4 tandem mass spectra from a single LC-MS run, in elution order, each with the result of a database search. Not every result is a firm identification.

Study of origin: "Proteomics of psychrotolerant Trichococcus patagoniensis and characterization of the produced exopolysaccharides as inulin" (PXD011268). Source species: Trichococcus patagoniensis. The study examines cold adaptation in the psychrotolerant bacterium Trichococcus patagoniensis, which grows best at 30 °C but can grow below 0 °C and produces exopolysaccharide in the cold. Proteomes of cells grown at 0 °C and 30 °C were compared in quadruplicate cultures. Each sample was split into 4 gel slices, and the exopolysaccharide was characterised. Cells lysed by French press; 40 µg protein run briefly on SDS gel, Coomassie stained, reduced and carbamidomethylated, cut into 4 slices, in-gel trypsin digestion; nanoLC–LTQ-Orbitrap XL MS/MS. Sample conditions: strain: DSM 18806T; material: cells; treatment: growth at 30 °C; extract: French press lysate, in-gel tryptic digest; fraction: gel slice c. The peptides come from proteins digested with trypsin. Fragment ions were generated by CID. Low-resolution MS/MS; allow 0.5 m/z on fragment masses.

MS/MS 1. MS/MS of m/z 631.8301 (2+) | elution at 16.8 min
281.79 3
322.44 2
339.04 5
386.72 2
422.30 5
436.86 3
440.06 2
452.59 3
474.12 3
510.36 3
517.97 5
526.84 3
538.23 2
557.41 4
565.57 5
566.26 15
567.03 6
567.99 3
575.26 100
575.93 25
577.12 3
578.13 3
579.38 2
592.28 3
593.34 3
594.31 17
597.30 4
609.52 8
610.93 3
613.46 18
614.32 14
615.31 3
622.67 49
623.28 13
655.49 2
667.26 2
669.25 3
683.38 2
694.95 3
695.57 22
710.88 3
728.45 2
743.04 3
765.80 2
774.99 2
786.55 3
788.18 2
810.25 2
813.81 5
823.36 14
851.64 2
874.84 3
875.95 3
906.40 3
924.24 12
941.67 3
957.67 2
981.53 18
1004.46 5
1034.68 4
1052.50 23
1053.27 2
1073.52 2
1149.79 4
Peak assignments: 422.30 is b5-H2O; 566.26 is y11-H2O^2; 575.26 is y11^2; 594.31 is y5; 622.67 is parent-H2O^2; 669.25 is b7; 695.57 is y6; 823.36 is y7; 906.40 is y8-H2O; 924.24 is y8; 981.53 is y9; 1052.50 is y10
Best hit: IPAGTQTGTNFR [0.99]
Modifications: none; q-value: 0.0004; Protein's organism: Trichococcus patagoniensis; Measured neutral mass: 1261.646 Da

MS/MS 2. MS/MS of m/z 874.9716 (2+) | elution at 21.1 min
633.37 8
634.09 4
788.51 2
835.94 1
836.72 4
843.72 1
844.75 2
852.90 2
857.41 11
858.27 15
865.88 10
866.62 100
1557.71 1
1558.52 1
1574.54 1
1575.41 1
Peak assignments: 633.37 is y11^2; 865.88 is parent-H2O^2
Best hit: QLLEAGVHFGHQTRR [0.60]
Measured neutral mass: 1747.929 Da

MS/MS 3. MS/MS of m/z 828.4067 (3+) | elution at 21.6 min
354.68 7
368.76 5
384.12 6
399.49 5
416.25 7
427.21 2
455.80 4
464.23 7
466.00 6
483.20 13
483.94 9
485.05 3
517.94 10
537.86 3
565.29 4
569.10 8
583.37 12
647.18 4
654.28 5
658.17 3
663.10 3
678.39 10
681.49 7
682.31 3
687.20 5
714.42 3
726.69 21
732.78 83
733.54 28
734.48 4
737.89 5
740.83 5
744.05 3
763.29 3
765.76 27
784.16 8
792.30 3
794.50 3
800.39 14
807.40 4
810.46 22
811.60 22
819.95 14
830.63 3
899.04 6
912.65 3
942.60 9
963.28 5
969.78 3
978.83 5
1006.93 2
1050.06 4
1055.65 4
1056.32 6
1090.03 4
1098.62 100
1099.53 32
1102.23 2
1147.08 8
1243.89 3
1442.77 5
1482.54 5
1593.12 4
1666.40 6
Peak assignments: 466.00 is y8^2; 732.78 is y21^3; 765.76 is y22^3; 800.39 is y7-NH3; 819.95 is y14^2; 899.04 is y16^2; 942.60 is y17^2; 1050.06 is y20^2; 1055.65 is b21^2; 1098.62 is y21^2
Best hit: GMVPSGASTGEHEAIELRDGDKAR [0.90]
Modifications: none; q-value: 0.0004; Protein's organism: Trichococcus patagoniensis; Measured neutral mass: 2482.198 Da

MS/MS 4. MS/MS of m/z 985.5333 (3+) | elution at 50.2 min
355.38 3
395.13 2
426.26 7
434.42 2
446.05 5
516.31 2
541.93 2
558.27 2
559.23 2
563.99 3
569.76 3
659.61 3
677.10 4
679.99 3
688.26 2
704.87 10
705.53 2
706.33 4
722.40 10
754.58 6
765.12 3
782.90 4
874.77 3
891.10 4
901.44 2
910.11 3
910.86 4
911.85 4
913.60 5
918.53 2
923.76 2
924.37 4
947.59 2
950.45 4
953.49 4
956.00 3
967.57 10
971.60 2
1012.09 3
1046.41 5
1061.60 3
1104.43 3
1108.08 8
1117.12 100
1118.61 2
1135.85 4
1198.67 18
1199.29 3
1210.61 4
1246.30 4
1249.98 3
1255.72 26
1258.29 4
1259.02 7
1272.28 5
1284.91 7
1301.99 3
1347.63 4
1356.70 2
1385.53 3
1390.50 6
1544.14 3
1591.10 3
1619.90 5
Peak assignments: 446.05 is y4; 559.23 is b5; 722.40 is b6; 967.57 is y19^2; 1117.12 is y22^2; 1198.67 is y23^2; 1255.72 is y24^2; 1385.53 is y26^2
Best hit: ALFLNYPSNPTGATYTKAELTALADAIK [0.90]
Modifications: none; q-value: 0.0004; Protein's organism: Trichococcus patagoniensis; Measured neutral mass: 2953.578 Da